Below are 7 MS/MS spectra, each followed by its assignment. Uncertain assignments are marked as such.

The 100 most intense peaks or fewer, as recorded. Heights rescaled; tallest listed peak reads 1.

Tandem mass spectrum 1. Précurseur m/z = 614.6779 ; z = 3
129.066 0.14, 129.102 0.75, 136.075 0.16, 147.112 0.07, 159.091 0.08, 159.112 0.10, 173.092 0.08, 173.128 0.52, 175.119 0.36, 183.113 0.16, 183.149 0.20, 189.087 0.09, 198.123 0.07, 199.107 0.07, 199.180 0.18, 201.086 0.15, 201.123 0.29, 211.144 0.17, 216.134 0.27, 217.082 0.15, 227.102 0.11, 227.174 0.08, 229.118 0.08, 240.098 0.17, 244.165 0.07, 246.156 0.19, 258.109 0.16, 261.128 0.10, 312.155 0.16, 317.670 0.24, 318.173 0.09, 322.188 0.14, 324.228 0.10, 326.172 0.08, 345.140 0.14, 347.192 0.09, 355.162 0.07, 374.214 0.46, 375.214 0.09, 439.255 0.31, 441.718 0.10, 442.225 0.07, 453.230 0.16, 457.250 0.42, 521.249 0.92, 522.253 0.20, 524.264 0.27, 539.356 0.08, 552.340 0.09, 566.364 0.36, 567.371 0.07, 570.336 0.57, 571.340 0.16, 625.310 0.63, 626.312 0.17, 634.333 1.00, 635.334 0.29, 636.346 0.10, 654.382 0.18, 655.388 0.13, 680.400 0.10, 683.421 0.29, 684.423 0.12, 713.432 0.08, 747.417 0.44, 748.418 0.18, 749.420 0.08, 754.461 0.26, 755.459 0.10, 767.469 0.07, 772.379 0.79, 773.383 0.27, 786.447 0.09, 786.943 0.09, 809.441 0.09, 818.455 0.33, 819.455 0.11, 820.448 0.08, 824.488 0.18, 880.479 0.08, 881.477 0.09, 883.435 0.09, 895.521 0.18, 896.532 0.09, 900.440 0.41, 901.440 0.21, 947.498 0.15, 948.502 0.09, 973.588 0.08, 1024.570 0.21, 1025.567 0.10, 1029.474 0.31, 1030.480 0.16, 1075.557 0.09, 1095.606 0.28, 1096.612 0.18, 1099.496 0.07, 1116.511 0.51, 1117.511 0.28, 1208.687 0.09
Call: no peptide assigned

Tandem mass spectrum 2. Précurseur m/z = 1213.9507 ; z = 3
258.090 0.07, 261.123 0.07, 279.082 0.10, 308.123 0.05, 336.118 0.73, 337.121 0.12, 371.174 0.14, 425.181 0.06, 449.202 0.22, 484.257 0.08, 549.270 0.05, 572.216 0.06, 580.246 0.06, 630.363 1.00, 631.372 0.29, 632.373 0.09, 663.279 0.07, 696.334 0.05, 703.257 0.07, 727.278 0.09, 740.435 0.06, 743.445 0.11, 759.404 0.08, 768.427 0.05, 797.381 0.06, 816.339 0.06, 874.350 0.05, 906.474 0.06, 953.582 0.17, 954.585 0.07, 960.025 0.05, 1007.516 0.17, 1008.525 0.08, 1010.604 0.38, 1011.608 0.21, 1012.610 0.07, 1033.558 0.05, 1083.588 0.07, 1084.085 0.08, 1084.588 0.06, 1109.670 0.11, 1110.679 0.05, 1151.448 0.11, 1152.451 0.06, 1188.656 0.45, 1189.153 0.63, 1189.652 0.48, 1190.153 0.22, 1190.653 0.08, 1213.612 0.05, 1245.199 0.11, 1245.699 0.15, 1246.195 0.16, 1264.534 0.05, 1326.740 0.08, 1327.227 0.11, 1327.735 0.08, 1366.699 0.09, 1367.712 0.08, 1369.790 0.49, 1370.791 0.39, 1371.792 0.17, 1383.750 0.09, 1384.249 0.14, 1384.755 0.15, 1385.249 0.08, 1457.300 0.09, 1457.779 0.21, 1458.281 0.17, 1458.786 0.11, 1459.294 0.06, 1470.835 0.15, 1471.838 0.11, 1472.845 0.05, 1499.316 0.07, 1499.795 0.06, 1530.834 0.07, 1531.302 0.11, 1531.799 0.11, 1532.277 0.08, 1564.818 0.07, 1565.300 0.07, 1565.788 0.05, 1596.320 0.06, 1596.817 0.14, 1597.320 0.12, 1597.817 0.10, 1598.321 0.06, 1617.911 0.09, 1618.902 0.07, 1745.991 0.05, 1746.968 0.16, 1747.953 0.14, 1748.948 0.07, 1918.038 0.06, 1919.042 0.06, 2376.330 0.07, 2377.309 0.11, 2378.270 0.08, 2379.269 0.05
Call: DGYIMM[Oxidation]FNYLPITFGDKFTPYVGPIIPC[Carbamidomethyl]ILK (prob. 98%)
Peak annotations: 630.363 = y5, 743.445 = y6, 953.582 = y8, 1010.604 = y9, 1109.670 = y10, 1369.790 = y12, 1470.835 = y13, 1617.911 = y14, 1745.991 = y15, 1918.038 = y17, 1083.588 = y19²⁺, 2376.330 = y21, 1188.656 = y21²⁺, 1245.199 = y22²⁺, 1326.740 = y23²⁺, 1383.750 = y24²⁺, 1457.300 = y25²⁺, 1596.320 = y27²⁺, 336.118 = b3, 449.202 = b4, 580.246 = b5, 727.278 = b6, 874.350 = b7, 1151.448 = b9, 1264.534 = b10, 663.279 = b6-CH4SO, 308.123 = a3, 258.090 = internal PC[Carbamidomethyl], 261.123 = internal PY, 279.082 = internal MM[Oxidation], 371.174 = internal IPC[Carbamidomethyl], 425.181 = internal FNY, 484.257 = internal IIPC[Carbamidomethyl], 572.216 = internal M[Oxidation]FNY, 337.121 = b3 isotope, 631.372 = y5 isotope, 632.373 = y5 2nd isotope, 954.585 = y8 isotope, 1011.608 = y9 isotope, 1012.610 = y9 2nd isotope, 1084.085 = y19²⁺ isotope, 1084.588 = y19²⁺ 2nd isotope, 1110.679 = y10 isotope, 1152.451 = b9 isotope, 1189.153 = y21²⁺ isotope, 1189.652 = y21²⁺ 2nd isotope, 1190.153 = y21²⁺ 3rd isotope, 1245.699 = y22²⁺ isotope, 1246.195 = y22²⁺ 2nd isotope, 1327.227 = y23²⁺ isotope, 1327.735 = y23²⁺ 2nd isotope, 1370.791 = y12 isotope, 1371.792 = y12 2nd isotope, 1384.249 = y24²⁺ isotope, 1384.755 = y24²⁺ 2nd isotope, 1385.249 = y24²⁺ 3rd isotope, 1457.779 = y25²⁺ isotope, 1458.281 = y25²⁺ 2nd isotope, 1458.786 = y25²⁺ 3rd isotope, 1471.838 = y13 isotope, 1472.845 = y13 2nd isotope, 1596.817 = y27²⁺ isotope, 1597.320 = y27²⁺ 2nd isotope, 1597.817 = y27²⁺ 3rd isotope, 1618.902 = y14 isotope, 1919.042 = y17 isotope, 2377.309 = y21 isotope

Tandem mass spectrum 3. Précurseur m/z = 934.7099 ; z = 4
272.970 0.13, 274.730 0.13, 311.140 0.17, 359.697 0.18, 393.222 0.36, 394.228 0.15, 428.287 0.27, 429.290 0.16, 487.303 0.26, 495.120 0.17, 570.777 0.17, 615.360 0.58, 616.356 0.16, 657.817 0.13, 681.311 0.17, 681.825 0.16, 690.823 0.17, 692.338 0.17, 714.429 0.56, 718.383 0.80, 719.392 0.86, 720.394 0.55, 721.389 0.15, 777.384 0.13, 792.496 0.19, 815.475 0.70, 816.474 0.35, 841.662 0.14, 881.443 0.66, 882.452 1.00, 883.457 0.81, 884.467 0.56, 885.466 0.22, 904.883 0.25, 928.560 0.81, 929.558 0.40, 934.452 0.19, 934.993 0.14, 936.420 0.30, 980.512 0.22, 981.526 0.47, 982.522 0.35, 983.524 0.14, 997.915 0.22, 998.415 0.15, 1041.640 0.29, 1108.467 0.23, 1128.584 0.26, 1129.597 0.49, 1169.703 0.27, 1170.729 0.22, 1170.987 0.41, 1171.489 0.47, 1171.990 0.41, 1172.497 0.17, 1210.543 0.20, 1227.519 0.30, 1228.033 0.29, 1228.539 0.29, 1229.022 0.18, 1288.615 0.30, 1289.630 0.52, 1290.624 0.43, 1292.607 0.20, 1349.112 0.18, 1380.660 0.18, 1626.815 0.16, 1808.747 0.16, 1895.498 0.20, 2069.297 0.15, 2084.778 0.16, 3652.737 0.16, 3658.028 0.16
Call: no peptide assigned

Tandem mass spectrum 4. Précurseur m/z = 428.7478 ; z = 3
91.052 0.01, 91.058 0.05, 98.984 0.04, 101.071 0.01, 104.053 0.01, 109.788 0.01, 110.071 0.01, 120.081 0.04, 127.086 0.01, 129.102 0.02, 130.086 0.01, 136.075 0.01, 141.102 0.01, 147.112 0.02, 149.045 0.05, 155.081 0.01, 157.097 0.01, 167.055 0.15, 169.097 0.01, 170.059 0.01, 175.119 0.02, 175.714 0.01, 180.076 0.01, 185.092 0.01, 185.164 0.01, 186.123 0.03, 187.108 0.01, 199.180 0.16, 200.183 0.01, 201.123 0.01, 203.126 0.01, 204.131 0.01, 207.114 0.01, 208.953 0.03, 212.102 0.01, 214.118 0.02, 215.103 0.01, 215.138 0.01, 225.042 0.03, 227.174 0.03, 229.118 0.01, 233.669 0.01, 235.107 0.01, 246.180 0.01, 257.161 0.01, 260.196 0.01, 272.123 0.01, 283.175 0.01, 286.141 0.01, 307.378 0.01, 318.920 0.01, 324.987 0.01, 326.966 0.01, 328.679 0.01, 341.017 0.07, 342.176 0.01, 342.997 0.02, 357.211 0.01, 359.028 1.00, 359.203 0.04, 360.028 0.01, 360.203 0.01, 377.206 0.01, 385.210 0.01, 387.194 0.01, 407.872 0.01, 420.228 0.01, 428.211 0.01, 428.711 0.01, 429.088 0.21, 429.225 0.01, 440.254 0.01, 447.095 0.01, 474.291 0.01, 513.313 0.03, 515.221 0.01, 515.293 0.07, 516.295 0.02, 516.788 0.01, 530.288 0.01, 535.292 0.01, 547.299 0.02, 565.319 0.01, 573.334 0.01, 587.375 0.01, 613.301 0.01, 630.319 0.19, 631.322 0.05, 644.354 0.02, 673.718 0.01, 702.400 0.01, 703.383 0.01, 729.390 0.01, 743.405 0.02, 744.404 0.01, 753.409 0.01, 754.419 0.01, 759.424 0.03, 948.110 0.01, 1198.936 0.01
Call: no reliable match

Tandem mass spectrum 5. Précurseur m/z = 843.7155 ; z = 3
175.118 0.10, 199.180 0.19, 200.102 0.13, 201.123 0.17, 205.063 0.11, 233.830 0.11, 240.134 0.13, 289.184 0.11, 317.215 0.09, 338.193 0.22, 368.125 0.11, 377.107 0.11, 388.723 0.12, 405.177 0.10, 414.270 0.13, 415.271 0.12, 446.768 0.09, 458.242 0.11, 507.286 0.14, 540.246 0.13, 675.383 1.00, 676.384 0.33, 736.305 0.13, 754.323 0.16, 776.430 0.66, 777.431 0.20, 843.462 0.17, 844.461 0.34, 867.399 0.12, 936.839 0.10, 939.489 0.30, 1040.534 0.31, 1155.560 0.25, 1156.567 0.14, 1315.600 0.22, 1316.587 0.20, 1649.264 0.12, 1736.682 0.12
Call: SLM[Oxidation]GYWLM[Oxidation]AQC[Carbamidomethyl]DTYTPAAFAAK at M+1 (prob. 99%)
Peak annotations: 289.184 = y3, 507.286 = y5, 675.383 = y7, 338.193 = y7²⁺, 776.430 = y8, 388.723 = y8²⁺, 939.489 = y9, 1040.534 = y10, 1155.560 = y11, 1315.600 = y12, 201.123 = b2, 405.177 = b4, 754.323 = b6, 867.399 = b7, 736.305 = b6-H2O, 200.102 = internal AQ, 205.063 = internal M[Oxidation]G, 240.134 = internal PAA, 368.125 = internal M[Oxidation]GY, 377.107 = internal C[Carbamidomethyl]DT, 458.242 = internal PAAFA, 676.384 = y7 isotope, 777.431 = y8 isotope, 1156.567 = y11 isotope, 1316.587 = y12 isotope

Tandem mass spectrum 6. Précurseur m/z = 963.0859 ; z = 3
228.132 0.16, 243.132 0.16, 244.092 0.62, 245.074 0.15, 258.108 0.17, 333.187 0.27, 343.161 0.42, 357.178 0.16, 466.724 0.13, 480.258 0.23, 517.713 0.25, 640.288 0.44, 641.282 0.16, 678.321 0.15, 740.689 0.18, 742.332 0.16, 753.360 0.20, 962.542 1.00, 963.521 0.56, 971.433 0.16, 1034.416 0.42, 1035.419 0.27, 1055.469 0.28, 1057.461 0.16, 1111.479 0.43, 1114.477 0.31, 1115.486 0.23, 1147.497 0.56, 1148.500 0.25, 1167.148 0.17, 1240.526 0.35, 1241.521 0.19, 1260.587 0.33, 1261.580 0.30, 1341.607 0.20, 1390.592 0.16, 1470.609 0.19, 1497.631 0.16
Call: no confident match

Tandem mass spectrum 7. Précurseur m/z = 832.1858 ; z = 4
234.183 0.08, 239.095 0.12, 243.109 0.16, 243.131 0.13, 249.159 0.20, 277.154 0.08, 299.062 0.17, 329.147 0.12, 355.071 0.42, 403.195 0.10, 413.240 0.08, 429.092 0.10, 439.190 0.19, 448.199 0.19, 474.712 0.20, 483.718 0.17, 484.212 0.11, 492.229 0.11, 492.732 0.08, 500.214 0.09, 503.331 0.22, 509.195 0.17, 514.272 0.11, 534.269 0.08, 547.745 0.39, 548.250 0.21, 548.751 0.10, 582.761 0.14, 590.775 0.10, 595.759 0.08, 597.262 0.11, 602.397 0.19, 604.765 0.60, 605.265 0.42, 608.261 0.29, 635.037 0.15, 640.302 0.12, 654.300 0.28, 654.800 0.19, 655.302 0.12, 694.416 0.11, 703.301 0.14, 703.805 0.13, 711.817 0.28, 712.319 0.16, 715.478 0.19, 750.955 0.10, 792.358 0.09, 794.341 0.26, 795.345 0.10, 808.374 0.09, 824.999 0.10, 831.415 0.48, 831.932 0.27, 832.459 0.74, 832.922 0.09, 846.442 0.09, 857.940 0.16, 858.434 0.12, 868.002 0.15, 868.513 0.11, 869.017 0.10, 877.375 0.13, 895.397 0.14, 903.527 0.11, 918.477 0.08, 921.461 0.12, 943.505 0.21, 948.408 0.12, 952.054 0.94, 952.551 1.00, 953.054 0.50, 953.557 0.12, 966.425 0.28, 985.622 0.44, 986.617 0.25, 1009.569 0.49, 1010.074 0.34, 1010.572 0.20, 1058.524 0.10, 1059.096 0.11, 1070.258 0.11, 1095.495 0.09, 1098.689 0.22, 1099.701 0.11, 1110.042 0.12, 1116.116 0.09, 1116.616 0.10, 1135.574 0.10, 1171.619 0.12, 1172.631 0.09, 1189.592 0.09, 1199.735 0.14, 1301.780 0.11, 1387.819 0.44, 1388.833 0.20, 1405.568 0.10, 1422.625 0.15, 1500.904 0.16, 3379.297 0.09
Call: M[Oxidation]SHHVWTAQNVDPASFLSTTLGNVLVTVKR at M+1 (prob. 99%)
Peak annotations: 503.331 = y4, 602.397 = y5, 715.478 = y6, 985.622 = y9, 1098.689 = y10, 1199.735 = y11, 1387.819 = y13, 694.416 = y13²⁺, 1500.904 = y14, 750.955 = y14²⁺, 868.002 = y16²⁺, 903.527 = y17²⁺, 952.054 = y18²⁺, 635.037 = y18³⁺, 1009.569 = y19²⁺, 1059.096 = y20²⁺, 1116.116 = y21²⁺, 509.195 = b4, 608.261 = b5, 794.341 = b6, 895.397 = b7, 448.199 = b7²⁺, 966.425 = b8, 483.718 = b8²⁺, 547.745 = b9²⁺, 604.765 = b10²⁺, 654.300 = b11²⁺, 1422.625 = b12, 711.817 = b12²⁺, 1171.619 = y22-NH3²⁺, 877.375 = b7-H2O, 439.190 = b7-H2O²⁺, 948.408 = b8-H2O, 474.712 = b8-H2O²⁺, 595.759 = b10-H2O²⁺, 1405.568 = b12-NH3, 703.301 = b12-NH3²⁺, 831.932 = prec⁴⁺, 243.109 = internal QN, 329.147 = internal NVD, 403.195 = internal PASF, 484.212 = b8²⁺ isotope, 548.250 = b9²⁺ isotope, 548.751 = b9²⁺ 2nd isotope, 605.265 = b10²⁺ isotope, 654.800 = b11²⁺ isotope, 655.302 = b11²⁺ 2nd isotope, 703.805 = b12-NH3²⁺ isotope, 712.319 = b12²⁺ isotope, 795.345 = b6 isotope, 868.513 = y16²⁺ isotope, 869.017 = y16²⁺ 2nd isotope, 952.551 = y18²⁺ isotope, 953.054 = y18²⁺ 2nd isotope, 953.557 = y18²⁺ 3rd isotope, 986.617 = y9 isotope, 1010.074 = y19²⁺ isotope, 1010.572 = y19²⁺ 2nd isotope, 1099.701 = y10 isotope, 1116.616 = y21²⁺ isotope, 1388.833 = y13 isotope

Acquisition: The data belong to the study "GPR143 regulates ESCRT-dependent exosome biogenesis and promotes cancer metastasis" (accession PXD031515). organism=Homo sapiens. Spectra were acquired on Q Exactive.